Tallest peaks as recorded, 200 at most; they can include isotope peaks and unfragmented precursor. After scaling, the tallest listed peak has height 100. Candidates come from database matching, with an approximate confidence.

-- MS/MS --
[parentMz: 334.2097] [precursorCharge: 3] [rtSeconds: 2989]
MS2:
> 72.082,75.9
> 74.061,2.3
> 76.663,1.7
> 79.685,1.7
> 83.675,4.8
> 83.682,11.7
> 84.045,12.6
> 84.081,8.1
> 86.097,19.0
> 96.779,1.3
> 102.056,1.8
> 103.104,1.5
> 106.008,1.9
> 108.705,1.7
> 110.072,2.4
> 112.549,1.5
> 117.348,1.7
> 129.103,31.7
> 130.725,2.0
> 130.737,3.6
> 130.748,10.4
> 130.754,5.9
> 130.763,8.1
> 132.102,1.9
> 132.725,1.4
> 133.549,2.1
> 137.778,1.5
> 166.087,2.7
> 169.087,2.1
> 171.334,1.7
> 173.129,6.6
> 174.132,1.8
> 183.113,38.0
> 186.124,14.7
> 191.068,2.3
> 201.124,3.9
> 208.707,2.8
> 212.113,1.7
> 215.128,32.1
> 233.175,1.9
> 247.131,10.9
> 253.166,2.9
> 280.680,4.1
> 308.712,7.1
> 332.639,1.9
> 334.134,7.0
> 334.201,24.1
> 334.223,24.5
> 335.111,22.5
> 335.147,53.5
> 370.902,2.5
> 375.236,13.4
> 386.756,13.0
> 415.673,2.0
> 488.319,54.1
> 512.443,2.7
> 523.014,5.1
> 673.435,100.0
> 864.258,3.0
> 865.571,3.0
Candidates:
#1 EVVGKIRSL, confident, 99%
Modified residues: none; Molecular formula: C44H81N13O13; Calculated mass: 999.6077 Da; Precursor mass error: -0.4 ppm; Bond coverage: 6 of 8; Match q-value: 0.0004; Source protein: Inactive tyrosine-protein kinase PEAK1 (PEAK1, Q9H792); Taxon: Homo sapiens; Neutral mass: 999.607 Da
Assignments: 72.08 immonium V, 84.05 immonium E-H2O, 84.08 immonium K-NH3, 86.10 immonium L/I, 102.06 a1, 132.10 y1, 186.12 internal GK, 201.12 a2, 308.71 y5 2+, 375.24 y3, 386.76 y7 2+, 488.32 y4, 673.44 y6

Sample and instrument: Species: Homo sapiens. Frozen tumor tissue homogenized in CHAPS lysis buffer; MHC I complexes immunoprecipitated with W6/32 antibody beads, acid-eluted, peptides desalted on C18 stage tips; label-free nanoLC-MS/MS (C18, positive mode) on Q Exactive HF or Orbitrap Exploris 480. Experimental condition: material: lung tumor tissue; clinical group: non-small cell lung carcinoma; extract: MHC class I immunoprecipitation (W6/32), eluted peptides. Enzyme field: none; sample not digested.